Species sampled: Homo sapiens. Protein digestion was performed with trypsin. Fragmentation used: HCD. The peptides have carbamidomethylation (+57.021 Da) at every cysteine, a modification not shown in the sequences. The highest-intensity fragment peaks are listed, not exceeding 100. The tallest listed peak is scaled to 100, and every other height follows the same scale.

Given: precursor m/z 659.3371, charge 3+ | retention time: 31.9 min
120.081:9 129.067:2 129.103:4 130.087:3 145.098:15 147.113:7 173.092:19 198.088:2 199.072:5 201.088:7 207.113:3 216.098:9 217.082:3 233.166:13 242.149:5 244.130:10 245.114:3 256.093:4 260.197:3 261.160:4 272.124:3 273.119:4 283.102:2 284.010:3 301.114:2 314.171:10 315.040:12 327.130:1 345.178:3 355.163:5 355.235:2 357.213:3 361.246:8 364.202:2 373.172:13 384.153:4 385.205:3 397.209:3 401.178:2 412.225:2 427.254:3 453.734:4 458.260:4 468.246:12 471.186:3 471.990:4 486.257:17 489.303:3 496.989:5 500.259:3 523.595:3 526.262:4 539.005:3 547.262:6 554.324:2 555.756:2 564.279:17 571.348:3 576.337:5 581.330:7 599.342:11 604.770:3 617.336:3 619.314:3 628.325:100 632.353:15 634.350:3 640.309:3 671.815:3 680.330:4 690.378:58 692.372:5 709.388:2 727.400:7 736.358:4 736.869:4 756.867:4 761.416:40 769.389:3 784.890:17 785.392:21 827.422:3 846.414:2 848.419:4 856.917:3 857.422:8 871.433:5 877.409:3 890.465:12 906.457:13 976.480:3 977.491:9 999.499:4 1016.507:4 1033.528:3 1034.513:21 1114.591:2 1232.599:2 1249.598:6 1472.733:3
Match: TAAELLQSQGSQ[+0.9840]AGGSQTLK, 99%
Modifications: deamidation on Q12
Chemical formula: C81H138N24O33
Monoisotopic mass: 1974.9858 Da
Error: +1.8 ppm
Matched intensity: 51%
Observed mass: 1974.989 Da
Labelled peaks: int. AG = 129.067, y1-H2O = 129.103, y1-NH3 = 130.087, a2 = 145.098, y1 = 147.113, b2 = 173.092, int. QS-H2O = 198.088, int. SQ[+0.9840]-H2O = 199.072, int. AE = 201.088, int. QS = 216.098, int. SQ[+0.9840] = 217.082, int. LQ = 242.149, b3 = 244.130, y2 = 260.197, int. AAE = 272.124, int. SQG = 273.119, int. AEL = 314.171, a4 = 345.178, b4-H2O = 355.163, int. LLQ = 355.235, y3 = 361.246, b4 = 373.172, int. QSQG = 401.178, int. AELL = 427.254, a5 = 458.260, b5-H2O = 468.246, b5 = 486.257, y4 = 489.303, a6 = 571.348, y5 = 576.337, b6-H2O = 581.330, b6 = 599.342, y14-H2O 2+ = 680.330, y7 = 690.378, b7-H2O = 709.388, b7 = 727.400, y15-H2O 2+ = 736.869, y8 = 761.416, y9 = 890.465, y10 = 977.491, y11-H2O = 1016.507, y11 = 1034.513, y13 = 1249.598, y15-H2O = 1472.733